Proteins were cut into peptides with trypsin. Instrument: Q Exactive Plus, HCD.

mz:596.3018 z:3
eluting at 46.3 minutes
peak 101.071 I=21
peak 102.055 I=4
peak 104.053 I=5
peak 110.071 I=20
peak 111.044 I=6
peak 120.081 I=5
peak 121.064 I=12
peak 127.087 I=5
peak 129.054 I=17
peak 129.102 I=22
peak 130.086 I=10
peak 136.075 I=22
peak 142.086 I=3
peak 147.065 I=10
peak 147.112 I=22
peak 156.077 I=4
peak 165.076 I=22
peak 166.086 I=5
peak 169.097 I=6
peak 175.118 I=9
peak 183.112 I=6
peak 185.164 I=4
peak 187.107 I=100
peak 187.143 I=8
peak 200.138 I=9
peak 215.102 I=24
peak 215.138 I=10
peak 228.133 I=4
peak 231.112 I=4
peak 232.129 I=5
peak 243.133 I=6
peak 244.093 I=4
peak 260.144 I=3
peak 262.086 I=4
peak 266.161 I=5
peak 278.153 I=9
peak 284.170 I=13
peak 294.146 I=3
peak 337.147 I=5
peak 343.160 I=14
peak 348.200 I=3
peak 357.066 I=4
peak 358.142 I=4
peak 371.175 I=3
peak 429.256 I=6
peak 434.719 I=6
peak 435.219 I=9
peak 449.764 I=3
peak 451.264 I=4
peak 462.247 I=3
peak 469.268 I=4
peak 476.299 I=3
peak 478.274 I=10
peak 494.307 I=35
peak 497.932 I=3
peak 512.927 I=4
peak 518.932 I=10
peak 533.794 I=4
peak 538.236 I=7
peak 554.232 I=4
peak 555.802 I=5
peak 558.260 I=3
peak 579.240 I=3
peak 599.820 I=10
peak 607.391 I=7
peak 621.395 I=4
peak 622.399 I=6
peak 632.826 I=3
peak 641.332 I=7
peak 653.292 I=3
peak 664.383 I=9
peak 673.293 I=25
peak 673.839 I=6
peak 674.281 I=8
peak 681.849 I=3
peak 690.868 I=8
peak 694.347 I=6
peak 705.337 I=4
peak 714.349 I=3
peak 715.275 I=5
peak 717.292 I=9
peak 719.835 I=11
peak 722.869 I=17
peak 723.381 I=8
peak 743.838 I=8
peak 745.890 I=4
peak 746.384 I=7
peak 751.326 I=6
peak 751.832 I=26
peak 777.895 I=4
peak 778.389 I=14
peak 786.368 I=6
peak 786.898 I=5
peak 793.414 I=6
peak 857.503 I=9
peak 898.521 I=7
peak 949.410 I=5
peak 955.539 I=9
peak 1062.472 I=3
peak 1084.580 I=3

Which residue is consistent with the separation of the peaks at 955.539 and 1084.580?
The gap amounts to 129.041; the matching residue is glutamate (E) at residue mass 129.043.

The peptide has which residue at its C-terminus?
K, lysine.

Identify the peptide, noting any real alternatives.
  DVQVM(ox)NEGPGHIPLHK: 99%

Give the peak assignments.
187.107 a2, 494.307 y4, 215.102 b2, 147.112 y1, 129.102 y1-H2O, 101.071 Q immonium, 110.071 H immonium, 722.869 y13 2+, 343.160 b3, 778.389 y14-NH3 2+, 284.170 y2, 130.086 y1-NH3, 478.274 y9 2+, 599.820 y11 2+, 955.539 y9, 690.868 y13-CH4SO 2+, 898.521 y8, 607.391 y5, 266.161 y2-H2O, 786.898 y14 2+, 104.053 M immonium, 533.794 y10-H2O 2+, 777.895 y14-H2O 2+, 102.055 E immonium, 476.299 y4-H2O, 714.349 y13-NH3 2+, 449.764 y8 2+, 348.200 int HIP, 1084.580 y10

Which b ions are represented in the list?
b2 and b3.

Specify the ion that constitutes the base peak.
Ion a2 is the peak at m/z 187.107: the first 2 residues (DV), charge 1+, minus CO.

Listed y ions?
y1, y2, y4, y5, y8, y9, y10, y11, y13 and y14.

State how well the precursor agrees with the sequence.
Taking 596.3017 as the calculated m/z, the error equals +0.2 ppm.